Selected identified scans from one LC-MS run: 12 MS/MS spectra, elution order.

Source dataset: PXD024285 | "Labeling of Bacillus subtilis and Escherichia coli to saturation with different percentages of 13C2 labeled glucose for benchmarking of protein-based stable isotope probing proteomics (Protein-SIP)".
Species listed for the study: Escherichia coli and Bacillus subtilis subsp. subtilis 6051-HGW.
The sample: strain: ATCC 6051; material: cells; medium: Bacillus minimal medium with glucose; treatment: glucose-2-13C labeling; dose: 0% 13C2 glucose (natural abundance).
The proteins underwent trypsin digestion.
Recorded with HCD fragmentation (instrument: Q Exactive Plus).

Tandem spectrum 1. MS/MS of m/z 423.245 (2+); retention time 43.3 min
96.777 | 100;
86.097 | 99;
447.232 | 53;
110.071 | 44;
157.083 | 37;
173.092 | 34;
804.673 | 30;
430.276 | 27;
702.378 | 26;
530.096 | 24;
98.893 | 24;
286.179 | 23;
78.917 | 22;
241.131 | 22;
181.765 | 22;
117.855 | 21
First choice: TALITGGGR
Probability: 90%
Competing matches: n/a
Formula: C35H64N12O12; Calculated mass: 844.4767 Da; Intensity explained: 34%; Protein match: Uncharacterized oxidoreductase YoxD (yoxD, P14802); Protein positions: 8-16; Precursor neutral mass: 844.475 Da
Ions assigned: 86.10 (Imm-L/I), 173.09 (b2), 286.18 (b3), 447.23 (y5)

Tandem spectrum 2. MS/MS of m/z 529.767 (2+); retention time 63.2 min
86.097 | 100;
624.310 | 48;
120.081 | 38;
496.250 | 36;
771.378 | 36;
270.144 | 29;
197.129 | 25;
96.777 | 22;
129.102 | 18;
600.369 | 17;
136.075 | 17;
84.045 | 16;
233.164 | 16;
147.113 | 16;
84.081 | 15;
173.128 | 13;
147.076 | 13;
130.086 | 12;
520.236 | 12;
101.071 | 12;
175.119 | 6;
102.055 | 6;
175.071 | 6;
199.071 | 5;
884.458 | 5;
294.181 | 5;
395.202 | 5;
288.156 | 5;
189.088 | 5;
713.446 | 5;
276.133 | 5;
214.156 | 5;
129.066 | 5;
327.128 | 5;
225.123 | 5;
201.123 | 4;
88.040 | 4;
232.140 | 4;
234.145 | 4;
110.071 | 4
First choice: SSLFQTYGR
Probability: 99%
Competing matches: n/a
Formula: C47H71N13O15; Calculated mass: 1057.5193 Da; Intensity explained: 65%; Protein match: Acetylornithine aminotransferase (argD, P36839); Protein positions: 2-10; Precursor neutral mass: 1057.519 Da
Ions assigned: 84.05 (Imm-Q-NH3), 86.10 (Imm-L/I), 101.07 (Imm-Q), 120.08 (Imm-F), 136.08 (Imm-Y), 147.08 (a2), 173.13 (internal SL-CO), 175.07 (b2), 175.12 (y1), 201.12 (internal SL), 232.14 (y2), 270.14 (b3-H2O), 276.13 (internal FQ), 288.16 (b3), 395.20 (y3), 496.25 (y4), 624.31 (y5), 771.38 (y6), 884.46 (y7)

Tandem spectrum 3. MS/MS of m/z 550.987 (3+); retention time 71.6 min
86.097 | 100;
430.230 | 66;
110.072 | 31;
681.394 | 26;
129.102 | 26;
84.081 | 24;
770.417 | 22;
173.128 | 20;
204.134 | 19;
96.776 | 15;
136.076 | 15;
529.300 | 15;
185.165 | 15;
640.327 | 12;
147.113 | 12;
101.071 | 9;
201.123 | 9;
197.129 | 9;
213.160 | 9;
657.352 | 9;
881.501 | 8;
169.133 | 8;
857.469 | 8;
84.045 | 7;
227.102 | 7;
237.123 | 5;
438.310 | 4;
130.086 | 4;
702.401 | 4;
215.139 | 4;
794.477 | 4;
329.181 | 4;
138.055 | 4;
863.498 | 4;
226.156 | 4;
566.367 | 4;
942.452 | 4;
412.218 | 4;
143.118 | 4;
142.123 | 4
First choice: KPVLQDISLQVPEGK
Probability: 99%
Competing matches: n/a
Formula: C74H127N19O23; Calculated mass: 1649.9352 Da; Intensity explained: 80%; Protein match: Manganese transport system ATP-binding protein MntB (mntB, O34338); Protein positions: 16-30; Precursor neutral mass: 1649.939 Da
Ions assigned: 84.05 (Imm-E-H2O), 84.08 (Imm-K-NH3), 86.10 (Imm-L/I), 101.07 (Imm-Q), 129.10 (y1-H2O), 130.09 (y1-NH3), 147.11 (y1), 169.13 (internal PV-CO), 173.13 (internal IS-CO), 185.17 (internal VL-CO), 197.13 (internal PV), 201.12 (internal IS), 204.13 (y2), 213.16 (internal VL), 226.16 (b2), 227.10 (internal PE), 329.18 (y6(2+)), 412.22 (y4-H2O), 430.23 (y4), 438.31 (b4), 529.30 (y5), 566.37 (b5), 640.33 (y6-NH3), 657.35 (y6), 681.39 (b6), 794.48 (b7), 857.47 (y8), 863.50 (b8-H2O), 881.50 (b8)

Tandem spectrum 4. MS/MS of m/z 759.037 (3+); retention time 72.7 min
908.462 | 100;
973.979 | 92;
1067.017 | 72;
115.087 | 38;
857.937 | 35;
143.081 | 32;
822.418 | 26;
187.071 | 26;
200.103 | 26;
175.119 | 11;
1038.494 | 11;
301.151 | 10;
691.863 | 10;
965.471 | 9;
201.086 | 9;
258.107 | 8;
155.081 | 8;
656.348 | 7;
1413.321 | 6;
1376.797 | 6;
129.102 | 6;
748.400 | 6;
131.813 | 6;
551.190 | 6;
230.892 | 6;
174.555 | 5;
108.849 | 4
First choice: AAGEMTAEQLRDIENQEITR
Probability: 90%
Competing matches: n/a
Formula: C92H155N29O36S; Calculated mass: 2274.0910 Da; Intensity explained: 85%; Protein match: Uncharacterized protein YxjH (yxjH, P42319); Protein positions: 42-61; Precursor neutral mass: 2274.089 Da
Ions assigned: 115.09 (a2), 143.08 (b2), 175.12 (y1), 187.07 (internal GE), 200.10 (b3), 201.09 (internal AE), 258.11 (internal EQ), 822.42 (y13(2+)), 857.94 (y14(2+)), 908.46 (y15(2+)), 965.47 (y16-NH3(2+)), 973.98 (y16(2+)), 1038.49 (y17(2+)), 1067.02 (y18(2+))

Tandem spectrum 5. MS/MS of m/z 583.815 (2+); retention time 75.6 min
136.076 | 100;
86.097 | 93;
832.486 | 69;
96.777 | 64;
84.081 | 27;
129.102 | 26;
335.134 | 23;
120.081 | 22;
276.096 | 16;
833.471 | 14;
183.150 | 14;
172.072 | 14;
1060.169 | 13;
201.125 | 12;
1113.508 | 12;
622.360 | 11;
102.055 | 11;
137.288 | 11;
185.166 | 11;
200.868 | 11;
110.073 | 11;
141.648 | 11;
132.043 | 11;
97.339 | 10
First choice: NGYPILFTNK
Probability: 90%
Competing matches: n/a
Formula: C55H83N13O15; Calculated mass: 1165.6132 Da; Intensity explained: 62%; Protein match: N-acetylmuramoyl-L-alanine amidase LytC (lytC, Q02114); Protein positions: 173-182; Precursor neutral mass: 1165.615 Da
Ions assigned: 84.08 (Imm-K-NH3), 86.10 (Imm-L/I), 120.08 (Imm-F), 129.10 (y1-H2O), 136.08 (Imm-Y), 172.07 (b2), 335.13 (b3), 622.36 (y5), 832.49 (y7)

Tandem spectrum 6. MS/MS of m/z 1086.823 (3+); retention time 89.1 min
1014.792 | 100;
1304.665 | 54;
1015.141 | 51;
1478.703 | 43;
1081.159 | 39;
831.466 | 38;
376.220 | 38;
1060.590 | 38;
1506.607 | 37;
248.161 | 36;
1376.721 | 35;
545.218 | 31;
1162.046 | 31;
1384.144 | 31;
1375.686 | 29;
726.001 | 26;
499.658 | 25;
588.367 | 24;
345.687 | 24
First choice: TDSSTAMQDMREEAMQAADETKDQVLQTK
Probability: 90%
Competing matches: n/a
Formula: C129H216N38O54S3; Calculated mass: 3257.4486 Da; Intensity explained: 63%; Protein match: Uncharacterized protein YtxH (ytxH, P40780); Protein positions: 104-132; Precursor neutral mass: 3257.447 Da
Ions assigned: 248.16 (y2), 376.22 (y3), 545.22 (b6-H2O), 588.37 (y5), 831.47 (y7), 1014.79 (y27(3+)), 1060.59 (y9), 1081.16 (prec-NH3(3+)), 1304.67 (y11), 1375.69 (y12), 1384.14 (y24(2+))

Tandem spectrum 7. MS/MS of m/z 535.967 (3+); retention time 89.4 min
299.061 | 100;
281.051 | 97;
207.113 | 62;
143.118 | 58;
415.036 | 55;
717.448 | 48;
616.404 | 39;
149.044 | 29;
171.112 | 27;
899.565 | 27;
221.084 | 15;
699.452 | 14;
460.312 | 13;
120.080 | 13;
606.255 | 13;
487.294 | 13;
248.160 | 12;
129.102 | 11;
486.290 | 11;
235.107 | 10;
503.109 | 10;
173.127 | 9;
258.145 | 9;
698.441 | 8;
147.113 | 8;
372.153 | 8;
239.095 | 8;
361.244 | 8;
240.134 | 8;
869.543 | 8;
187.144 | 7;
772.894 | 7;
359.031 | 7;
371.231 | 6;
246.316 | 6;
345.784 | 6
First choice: SFNEQLGLTGVVLTK
Probability: 99%
Competing matches: n/a
Formula: C72H120N18O23; Calculated mass: 1604.8774 Da; Intensity explained: 32%; Protein match: Signal recognition particle protein (ffh, P37105); Protein positions: 236-250; Precursor neutral mass: 1604.879 Da
Ions assigned: 120.08 (Imm-F), 129.10 (y1-H2O), 147.11 (y1), 207.11 (a2), 235.11 (b2), 248.16 (y2), 361.24 (y3), 372.15 (internal NEQ), 460.31 (y4), 606.26 (b5), 616.40 (y6), 717.45 (y7), 869.54 (y9-H2O)
Another precursor seems to contribute: AVSLVLPELK [z=2] - 171.11 (b2), 258.15 (b3), 371.23 (b4), 486.29 (y4), 698.44 (y6)

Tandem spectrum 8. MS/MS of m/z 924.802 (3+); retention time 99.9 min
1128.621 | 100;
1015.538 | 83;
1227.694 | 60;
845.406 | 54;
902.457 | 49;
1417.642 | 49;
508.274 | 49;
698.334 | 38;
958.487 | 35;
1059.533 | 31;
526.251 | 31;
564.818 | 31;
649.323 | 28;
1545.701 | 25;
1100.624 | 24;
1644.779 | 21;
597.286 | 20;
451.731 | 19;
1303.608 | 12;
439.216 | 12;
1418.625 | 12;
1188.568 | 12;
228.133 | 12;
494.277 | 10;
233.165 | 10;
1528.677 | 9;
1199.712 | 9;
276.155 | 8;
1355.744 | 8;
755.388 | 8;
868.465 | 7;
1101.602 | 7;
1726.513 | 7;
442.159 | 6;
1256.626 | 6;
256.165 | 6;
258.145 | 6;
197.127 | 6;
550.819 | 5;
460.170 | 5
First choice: FIC[+57.0215]RPVELIVQNDETLFTASYEK
Probability: 99%
Competing matches: n/a
Formula: C125H194N30O39S; Calculated mass: 2771.3840 Da; Intensity explained: 89%; Protein match: Phosphoribosylformylglycinamidine synthase subunit PurQ (purQ, P12041); Protein positions: 110-132; Precursor neutral mass: 2771.384 Da
Ions assigned: 197.13 (internal PV), 228.13 (internal VQ), 233.17 (a2), 258.15 (y2-H2O), 276.16 (y2), 439.22 (y3), 451.73 (b7(2+)), 460.17 (internal NDET), 508.27 (b8(2+)), 526.25 (y4), 564.82 (b9(2+)), 597.29 (y5), 698.33 (y6), 755.39 (b6-H2O), 845.41 (y7), 902.46 (b7), 958.49 (y8), 1015.54 (b8), 1059.53 (y9), 1100.62 (a9), 1128.62 (b9), 1188.57 (y10), 1227.69 (b10), 1256.63 (y21(2+)), 1303.61 (y11), 1355.74 (b11), 1417.64 (y12), 1528.68 (y13-NH3), 1545.70 (y13), 1644.78 (y14)

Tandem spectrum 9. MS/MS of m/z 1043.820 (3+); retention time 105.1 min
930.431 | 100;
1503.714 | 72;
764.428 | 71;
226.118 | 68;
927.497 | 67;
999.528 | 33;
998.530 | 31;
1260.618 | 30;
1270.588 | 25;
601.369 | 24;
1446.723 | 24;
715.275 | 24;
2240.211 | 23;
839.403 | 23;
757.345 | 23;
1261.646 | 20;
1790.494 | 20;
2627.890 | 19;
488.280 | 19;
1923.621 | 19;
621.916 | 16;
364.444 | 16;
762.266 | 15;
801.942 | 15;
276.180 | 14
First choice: NTEGVQQVIDGEPQMGGEDFAYYLQNVK
Probability: 90%
Competing matches: n/a
Formula: C136H205N35O48S; Calculated mass: 3128.4397 Da; Intensity explained: 69%; Protein match: Putative amidohydrolase YhaA (yhaA, O07598); Protein positions: 321-348; Precursor neutral mass: 3128.438 Da
Ions assigned: 226.12 (internal PQ), 488.28 (y4), 601.37 (y5), 757.35 (b7), 764.43 (y6), 927.50 (y7), 930.43 (y16(2+)), 998.53 (y8), 999.53 (y8+i), 1260.62 (y10), 1270.59 (b12), 1503.71 (y13)

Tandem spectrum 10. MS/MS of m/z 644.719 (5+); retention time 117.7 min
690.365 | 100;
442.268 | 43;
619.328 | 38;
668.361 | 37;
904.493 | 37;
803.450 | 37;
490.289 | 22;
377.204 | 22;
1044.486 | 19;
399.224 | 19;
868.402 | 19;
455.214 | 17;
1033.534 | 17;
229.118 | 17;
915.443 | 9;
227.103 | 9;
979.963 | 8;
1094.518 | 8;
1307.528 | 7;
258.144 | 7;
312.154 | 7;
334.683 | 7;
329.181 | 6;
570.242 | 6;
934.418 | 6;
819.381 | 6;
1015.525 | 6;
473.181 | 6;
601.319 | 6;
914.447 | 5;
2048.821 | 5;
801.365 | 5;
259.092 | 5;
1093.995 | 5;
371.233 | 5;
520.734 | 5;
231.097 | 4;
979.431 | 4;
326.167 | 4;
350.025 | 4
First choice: AKELPELDDEFAKDIDEEVETLAELTEK
Probability: 90%
Competing matches: n/a
Formula: C140H223N31O55; Calculated mass: 3218.5606 Da; Intensity explained: 82%; Protein match: Trigger factor (tig, P80698); Protein positions: 244-271; Precursor neutral mass: 3218.559 Da
Ions assigned: 227.10 (internal PE), 229.12 (internal LD), 231.10 (internal ET), 258.14 (y2-H2O), 259.09 (internal EE), 312.15 (b3-NH3), 326.17 (b6-NH3(2+)), 329.18 (b3), 334.68 (b6(2+)), 377.20 (y3), 442.27 (b4), 455.21 (internal PELD), 490.29 (y4), 570.24 (internal PELDD), 601.32 (y5-H2O), 619.33 (y5), 668.36 (b6), 690.37 (y6), 803.45 (y7), 904.49 (y8), 915.44 (b16(2+)), 979.96 (b17(2+)), 1015.53 (y9-H2O), 1033.53 (y9), 1044.49 (b18(2+))

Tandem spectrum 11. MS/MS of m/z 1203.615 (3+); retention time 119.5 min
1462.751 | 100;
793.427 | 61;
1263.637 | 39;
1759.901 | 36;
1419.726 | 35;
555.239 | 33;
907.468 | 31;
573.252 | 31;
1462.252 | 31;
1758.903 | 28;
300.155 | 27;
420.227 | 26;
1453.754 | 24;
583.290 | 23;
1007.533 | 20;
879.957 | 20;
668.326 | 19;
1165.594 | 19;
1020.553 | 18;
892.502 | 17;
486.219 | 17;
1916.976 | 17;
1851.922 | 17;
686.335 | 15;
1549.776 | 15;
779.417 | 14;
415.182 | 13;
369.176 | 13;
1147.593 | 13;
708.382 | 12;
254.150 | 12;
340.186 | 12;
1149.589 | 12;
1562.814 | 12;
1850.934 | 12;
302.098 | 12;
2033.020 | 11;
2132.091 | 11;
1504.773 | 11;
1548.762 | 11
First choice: ALDADSIPVNFLHAIDGTPLEGVNELNPLYC[+57.0215]LK
Probability: 90%
Competing matches: n/a
Formula: C162H254N40O51S; Calculated mass: 3607.8232 Da; Intensity explained: 82%; Protein match: Biotin synthase (bioB, P53557); Protein positions: 224-256; Precursor neutral mass: 3607.823 Da
Ions assigned: 300.16 (b3), 302.10 (internal DAD), 340.19 (internal PLE), 415.18 (internal LDAD), 420.23 (y3), 486.22 (b5), 555.24 (b6-H2O), 573.25 (b6), 583.29 (y4), 668.33 (b7-H2O), 686.34 (b7), 708.38 (internal PVNFLH), 793.43 (y6), 879.96 (y15(2+)), 907.47 (y7), 1020.55 (y8), 1149.59 (y9), 1263.64 (y10), 1419.73 (y12), 1462.25 (y26(2+)), 1462.75 (y26(2+)+i), 1504.77 (b29-H2O(2+)), 1548.76 (y13), 1549.78 (y13+i), 1758.90 (y15), 1759.90 (y15+i), 1850.93 (b18), 1851.92 (b18+i), 1916.98 (y17)

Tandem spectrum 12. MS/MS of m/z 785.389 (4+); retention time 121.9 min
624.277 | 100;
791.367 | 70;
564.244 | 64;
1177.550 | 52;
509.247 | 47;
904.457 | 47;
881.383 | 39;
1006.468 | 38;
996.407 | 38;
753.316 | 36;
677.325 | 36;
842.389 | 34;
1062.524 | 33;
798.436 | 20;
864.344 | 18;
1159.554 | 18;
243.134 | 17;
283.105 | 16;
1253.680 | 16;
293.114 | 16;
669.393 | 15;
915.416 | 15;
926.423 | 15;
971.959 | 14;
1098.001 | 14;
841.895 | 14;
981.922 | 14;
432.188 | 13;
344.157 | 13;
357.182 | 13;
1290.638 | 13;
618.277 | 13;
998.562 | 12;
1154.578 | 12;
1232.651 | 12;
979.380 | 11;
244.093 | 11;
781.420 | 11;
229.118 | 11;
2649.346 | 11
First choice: LVTNQIELSAYELENMLDGTLNLC[+57.0215]QEK
Probability: 90%
Competing matches: n/a
Formula: C134H220N34O48S2; Calculated mass: 3137.5261 Da; Intensity explained: 37%; Protein match: Uncharacterized oxidoreductase YcsN (ycsN, P42972); Protein positions: 176-202; Precursor neutral mass: 3137.527 Da
Ions assigned: 344.16 (internal TNQ), 564.24 (y4), 669.39 (b6), 677.33 (y5), 791.37 (y6), 798.44 (b7), 904.46 (y7), 1062.52 (y9), 1177.55 (y10), 1232.65 (b11), 1290.64 (y11)